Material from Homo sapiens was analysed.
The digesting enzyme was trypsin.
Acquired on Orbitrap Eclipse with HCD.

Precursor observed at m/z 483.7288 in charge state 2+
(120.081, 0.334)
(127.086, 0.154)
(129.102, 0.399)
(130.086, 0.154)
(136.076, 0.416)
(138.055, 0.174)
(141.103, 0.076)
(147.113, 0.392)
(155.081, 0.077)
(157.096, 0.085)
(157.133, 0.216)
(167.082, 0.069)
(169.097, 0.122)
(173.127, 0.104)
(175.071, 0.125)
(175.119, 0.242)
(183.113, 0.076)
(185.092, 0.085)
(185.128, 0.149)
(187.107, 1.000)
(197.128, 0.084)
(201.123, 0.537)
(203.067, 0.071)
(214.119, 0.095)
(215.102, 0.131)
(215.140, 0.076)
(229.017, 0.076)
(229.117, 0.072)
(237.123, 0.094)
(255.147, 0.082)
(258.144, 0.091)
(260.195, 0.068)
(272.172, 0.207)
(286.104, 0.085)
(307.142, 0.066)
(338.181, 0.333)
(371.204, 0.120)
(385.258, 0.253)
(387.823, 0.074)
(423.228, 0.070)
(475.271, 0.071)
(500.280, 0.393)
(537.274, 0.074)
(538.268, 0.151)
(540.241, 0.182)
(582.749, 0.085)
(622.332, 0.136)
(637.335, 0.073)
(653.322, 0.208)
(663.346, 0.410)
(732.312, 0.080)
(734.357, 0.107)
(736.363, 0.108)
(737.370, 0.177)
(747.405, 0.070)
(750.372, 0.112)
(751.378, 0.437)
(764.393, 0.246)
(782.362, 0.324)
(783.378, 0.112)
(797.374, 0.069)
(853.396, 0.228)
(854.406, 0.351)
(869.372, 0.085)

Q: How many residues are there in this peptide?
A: The peptide has 8 residues.

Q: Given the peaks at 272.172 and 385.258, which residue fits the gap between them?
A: The difference is 113.086, which corresponds to leucine or isoleucine (L/I), residue mass 113.084.

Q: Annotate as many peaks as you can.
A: y1 at 175.119 | y2 at 272.172 | y3 at 385.258 | y4 at 500.280 | y5 at 663.346 | y6 at 764.393 | b2 at 203.067 | y2-NH3 at 255.147 | b3-H2O at 286.104 | a2 at 175.071 | immonium Y at 136.076

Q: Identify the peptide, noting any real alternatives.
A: DSTYDLPR
How sure: 0.99
Also possible: none

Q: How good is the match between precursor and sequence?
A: Referenced to the computed m/z of 483.7300, the error is -2.5 ppm.

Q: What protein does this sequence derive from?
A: GRB2-associated-binding protein 2 (GAB2, Q9UQC2), residues 263 to 270.

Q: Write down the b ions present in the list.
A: b2.